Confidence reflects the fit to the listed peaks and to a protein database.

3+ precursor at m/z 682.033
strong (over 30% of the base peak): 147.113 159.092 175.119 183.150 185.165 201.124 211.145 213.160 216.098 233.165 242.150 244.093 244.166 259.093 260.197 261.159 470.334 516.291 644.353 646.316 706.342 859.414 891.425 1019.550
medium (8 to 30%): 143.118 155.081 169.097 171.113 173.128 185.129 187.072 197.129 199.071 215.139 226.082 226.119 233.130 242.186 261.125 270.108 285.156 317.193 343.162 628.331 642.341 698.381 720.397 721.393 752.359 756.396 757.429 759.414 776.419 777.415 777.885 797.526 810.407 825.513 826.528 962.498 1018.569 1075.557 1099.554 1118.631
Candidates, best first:
- IVAGGTAGAIASAIANPSDLM(+15.99)K: 90%
Formula: C87H150N24O30S
Monoisotopic mass: 2043.0670 Da
Intensity explained: 16%
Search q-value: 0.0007
Protein match: Mitochondrial carrier protein (PANT1444_LOCUS14358, A0A7S0HS83)
Location: 119-140
Taxon: Phaeocystis antarctica
Marked peaks: y1 = 147.113; a2 = 185.165; b2 = 213.160; y6-CH4SO = 642.341; b9 = 698.381; y6 = 706.342; y8 = 891.425; y10 = 1075.557

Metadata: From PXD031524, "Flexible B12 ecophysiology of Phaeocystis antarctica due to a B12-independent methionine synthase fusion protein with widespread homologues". In terms of species, the sample is from Phaeocystis antarctica. The protein sample was treated with trypsin for digestion. Which instrument? Q Exactive.